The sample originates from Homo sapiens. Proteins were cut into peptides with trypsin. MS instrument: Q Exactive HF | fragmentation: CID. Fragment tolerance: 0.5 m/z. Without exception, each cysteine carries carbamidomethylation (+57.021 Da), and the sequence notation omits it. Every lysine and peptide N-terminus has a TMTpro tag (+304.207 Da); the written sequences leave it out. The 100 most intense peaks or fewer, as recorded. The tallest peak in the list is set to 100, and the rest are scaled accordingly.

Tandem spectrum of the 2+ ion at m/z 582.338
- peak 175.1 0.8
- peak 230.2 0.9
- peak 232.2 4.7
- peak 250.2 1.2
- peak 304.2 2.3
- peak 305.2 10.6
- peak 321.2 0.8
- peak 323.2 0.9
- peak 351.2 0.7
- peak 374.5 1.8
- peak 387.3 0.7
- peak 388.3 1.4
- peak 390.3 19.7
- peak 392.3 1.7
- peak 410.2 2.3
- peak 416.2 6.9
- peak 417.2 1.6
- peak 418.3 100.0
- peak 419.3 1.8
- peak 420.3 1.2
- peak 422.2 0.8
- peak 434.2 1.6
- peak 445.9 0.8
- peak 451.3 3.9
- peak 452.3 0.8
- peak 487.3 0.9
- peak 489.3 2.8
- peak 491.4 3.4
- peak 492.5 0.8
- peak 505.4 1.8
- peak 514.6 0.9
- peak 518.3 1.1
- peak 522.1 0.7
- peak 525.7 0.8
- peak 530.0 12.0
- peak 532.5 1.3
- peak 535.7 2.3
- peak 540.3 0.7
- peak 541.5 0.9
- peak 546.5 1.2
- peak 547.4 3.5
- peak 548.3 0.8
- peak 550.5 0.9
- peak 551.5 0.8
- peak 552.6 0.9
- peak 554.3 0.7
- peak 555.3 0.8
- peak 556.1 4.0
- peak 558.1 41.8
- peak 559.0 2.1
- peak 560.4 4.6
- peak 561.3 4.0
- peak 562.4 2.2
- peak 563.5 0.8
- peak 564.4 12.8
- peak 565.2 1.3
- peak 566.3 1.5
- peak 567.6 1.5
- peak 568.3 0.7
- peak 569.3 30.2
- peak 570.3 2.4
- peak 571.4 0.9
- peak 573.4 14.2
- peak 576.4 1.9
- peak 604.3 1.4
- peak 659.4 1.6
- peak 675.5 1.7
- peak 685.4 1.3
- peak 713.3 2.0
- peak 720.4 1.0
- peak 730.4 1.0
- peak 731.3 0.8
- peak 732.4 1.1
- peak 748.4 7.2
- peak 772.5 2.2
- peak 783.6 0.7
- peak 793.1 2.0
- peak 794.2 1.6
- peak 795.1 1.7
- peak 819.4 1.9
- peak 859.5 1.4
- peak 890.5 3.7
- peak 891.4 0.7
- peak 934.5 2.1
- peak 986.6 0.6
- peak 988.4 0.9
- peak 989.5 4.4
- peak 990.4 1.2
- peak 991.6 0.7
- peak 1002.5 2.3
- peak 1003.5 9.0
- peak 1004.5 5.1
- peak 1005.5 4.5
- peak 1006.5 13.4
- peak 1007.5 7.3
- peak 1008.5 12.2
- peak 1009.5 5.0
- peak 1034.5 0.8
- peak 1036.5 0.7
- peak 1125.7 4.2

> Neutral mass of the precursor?
1162.661 Da, which is the difference m/z − 1.00728 multiplied by 2.

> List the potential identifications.
LAADGSLGR
Assignment confidence: fairly high, 90%

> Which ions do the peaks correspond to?
232.2 [y2]; 418.3 [b1]; 560.4 [b3]; 989.5 [b8]; 390.3 [a1]; 573.4 [parent-18^2]; 419.3 [b1 M+1]; 990.4 [b8 M+1]

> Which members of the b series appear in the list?
b1, b3 and b8.

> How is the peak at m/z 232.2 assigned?
Identity of m/z 232.2: y2 - the last 2 residues (GR), charge 1+.

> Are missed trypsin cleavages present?
Zero missed sites.